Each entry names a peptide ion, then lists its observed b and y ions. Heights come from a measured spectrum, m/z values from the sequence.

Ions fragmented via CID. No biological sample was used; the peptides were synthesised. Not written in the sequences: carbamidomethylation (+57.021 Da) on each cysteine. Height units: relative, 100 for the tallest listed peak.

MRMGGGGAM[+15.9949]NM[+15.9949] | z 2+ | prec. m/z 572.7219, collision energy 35
166.053	11	y1+
280.096	22	y2+
288.149	26	b2+
419.189	11	b3+
427.132	19	y3+
433.177	7	b9++
476.211	19	b4+
490.199	44	b10++
498.169	19	y4+
507.202	7	y10++
533.232	15	b5+
555.190	100	y5+
590.254	15	b6+
612.212	7	y6+
647.275	15	b7+
669.233	7	y7+
718.312	26	b8+
726.255	7	y8+
857.295	30	y9+
865.348	52	b9+
979.391	48	b10+

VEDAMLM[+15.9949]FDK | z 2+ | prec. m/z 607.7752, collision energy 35
229.118	24	b2+
262.140	9	y2+
344.145	12	b3+
409.208	15	y3+
415.182	10	b4+
493.720	1	y8++
546.223	16	b5+
556.244	27	y4+
558.241	4	y9++
659.307	11	b6+
669.328	37	y5+
800.368	31	y6+
806.342	11	b7+
871.405	18	y7+
953.411	24	b8+
986.432	100	y8+
1068.438	9	b9+
1115.475	6	y9+

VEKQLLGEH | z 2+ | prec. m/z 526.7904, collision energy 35
156.077	12	y1+
229.118	11	b2+
285.119	2	y2+
342.141	43	y3+
357.213	4	b3+
412.735	100	y7++
449.256	2	b8++
455.225	32	y4+
477.256	29	y8++
485.272	17	b4+
568.309	27	y5+
598.356	13	b5+
696.367	26	y6+
711.440	28	b6+
768.461	2	b7+
824.462	37	y7+
897.504	25	b8+
953.505	3	y8+

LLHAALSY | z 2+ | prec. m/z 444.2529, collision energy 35
182.081	68	y1+
227.175	2	b2+
269.113	62	y2+
331.169	2	y6++
353.716	5	b7++
364.234	5	b3+
382.197	6	y3+
435.271	67	b4+
506.309	14	b5+
524.271	2	y5+
619.393	72	b6+
661.330	4	y6+
706.425	100	b7+

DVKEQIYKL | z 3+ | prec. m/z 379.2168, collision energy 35
132.102	5	y1+
212.134	1	y3++
215.103	14	b2+
260.197	1	y2+
268.676	3	y4++
300.653	5	b5++
332.705	1	y5++
343.198	9	b3+
357.195	6	b6++
397.226	2	y6++
423.260	26	y3+
461.274	100	y7++
472.240	2	b4+
502.774	1	b8++
510.808	3	y8++
536.344	5	y4+
600.299	11	b5+